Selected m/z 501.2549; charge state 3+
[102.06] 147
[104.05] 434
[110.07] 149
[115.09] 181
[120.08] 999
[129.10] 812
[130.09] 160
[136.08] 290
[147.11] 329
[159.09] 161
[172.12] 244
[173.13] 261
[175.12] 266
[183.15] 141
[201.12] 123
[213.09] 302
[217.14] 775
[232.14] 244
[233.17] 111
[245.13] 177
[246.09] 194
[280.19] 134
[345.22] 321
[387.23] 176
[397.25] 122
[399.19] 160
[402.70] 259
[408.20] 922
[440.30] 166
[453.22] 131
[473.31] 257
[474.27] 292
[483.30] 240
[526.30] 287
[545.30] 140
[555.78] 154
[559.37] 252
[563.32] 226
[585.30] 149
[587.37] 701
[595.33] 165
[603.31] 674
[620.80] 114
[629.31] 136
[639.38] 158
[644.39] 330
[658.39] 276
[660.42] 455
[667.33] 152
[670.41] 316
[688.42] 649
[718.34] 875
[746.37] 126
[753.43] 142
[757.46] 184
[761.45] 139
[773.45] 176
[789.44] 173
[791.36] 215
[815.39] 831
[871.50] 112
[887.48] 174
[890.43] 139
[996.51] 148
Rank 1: MLFNENNIEHLK [99%]
Modified residues: none
Elemental formula: C66H104N18O20S
Error: +2.2 ppm
Backbone bonds with an ion: 8 of 11
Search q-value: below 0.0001
Taxon: Cellulophaga lytica
Fragment annotation: {"y1": 147.11, "y3": 397.25, "y4": 526.30, "y5": 639.38, "y6": 753.43, "y8": 996.51, "y9++": 555.78, "y10++": 629.31, "b2": 245.13, "y1-H2O": 129.10, "y1-NH3": 130.09, "y10-NH3++": 620.80, "a2": 217.14, "imm(E)": 102.06, "imm(M)": 104.05, "imm(H)": 110.07, "imm(F)": 120.08}

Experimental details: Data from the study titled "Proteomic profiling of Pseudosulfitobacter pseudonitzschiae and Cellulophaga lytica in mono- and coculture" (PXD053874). The study's record names Cellulophaga lytica and Pseudosulfitobacter pseudonitzschiae. The study examines how coculture on agar affects the proteomes of the marine bacteria Pseudosulfitobacter pseudonitzschiae SW and Cellulophaga lytica PlyA2, which interact through microbial hitchhiking. Monocultures of each strain and cocultures were grown on rich marine agar, with four biological replicate plates per condition, and analysed by label-free shotgun proteomics. Proteolysis: trypsin. Measured on Orbitrap Exploris 480 (HCD).